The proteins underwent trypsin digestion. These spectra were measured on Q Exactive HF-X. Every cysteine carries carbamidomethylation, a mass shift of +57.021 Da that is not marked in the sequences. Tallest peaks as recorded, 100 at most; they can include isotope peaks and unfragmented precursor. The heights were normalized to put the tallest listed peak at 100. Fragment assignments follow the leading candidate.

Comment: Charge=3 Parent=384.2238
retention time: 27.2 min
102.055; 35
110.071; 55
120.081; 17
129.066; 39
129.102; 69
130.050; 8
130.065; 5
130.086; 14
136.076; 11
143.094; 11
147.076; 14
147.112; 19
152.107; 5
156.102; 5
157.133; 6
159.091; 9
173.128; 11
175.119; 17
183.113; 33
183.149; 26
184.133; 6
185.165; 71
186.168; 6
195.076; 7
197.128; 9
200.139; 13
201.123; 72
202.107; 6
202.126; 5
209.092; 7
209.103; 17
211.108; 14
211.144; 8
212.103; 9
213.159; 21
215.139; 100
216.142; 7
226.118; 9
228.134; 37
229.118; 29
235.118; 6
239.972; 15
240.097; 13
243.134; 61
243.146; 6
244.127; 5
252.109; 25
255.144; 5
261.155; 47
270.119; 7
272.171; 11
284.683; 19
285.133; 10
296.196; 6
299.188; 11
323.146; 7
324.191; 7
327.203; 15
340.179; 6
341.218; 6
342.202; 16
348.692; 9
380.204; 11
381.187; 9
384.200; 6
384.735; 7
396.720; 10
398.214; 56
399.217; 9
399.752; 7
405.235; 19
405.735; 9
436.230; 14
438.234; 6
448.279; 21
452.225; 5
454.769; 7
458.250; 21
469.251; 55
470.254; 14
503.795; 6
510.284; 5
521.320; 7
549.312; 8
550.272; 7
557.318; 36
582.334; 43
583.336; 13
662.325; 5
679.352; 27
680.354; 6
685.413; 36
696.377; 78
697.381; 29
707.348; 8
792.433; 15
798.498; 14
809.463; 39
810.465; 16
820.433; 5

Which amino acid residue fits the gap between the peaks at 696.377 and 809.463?
Peak-to-peak difference 113.086; matches leucine or isoleucine (L/I), residue mass 113.084.

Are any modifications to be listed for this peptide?
Modifications to report: none.

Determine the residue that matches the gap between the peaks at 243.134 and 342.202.
A residue mass of 99.068, that of valine (V), matches the observed gap of 99.068.

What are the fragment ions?
147.112	y1
261.155	y2
398.214	y3
469.251	y4
582.334	y5
696.377	y6
348.692	y6^2+
809.463	y7
405.235	y7^2+
454.769	y8^2+
243.134	b2
342.202	b3
129.102	y1-18
130.086	y1-17
243.146	y2-18
244.127	y2-17
380.204	y3-18
381.187	y3-17
452.225	y4-17
679.352	y6-17
340.179	y6-17^2+
792.433	y7-17
396.720	y7-17^2+
510.284	y9-18^2+
324.191	b3-18
215.139	a2
323.146	internal AHN
327.203	internal VLN
341.218	internal LNL
436.230	internal NLAH
102.055	E immonium
110.071	H immonium
216.142	a2 13C
399.217	y3 13C
405.735	y7^2+ 13C
470.254	y4 13C
583.336	y5 13C
680.354	y6-17 13C
697.381	y6 13C
810.465	y7 13C

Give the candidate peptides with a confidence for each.
LEVLNLAHNK [99%]

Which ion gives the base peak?
m/z 215.139: a2, the first 2 residues (LE), charge 1+, minus CO.

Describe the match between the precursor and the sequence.
Referenced to the computed m/z of 384.2241, the error is -0.9 ppm.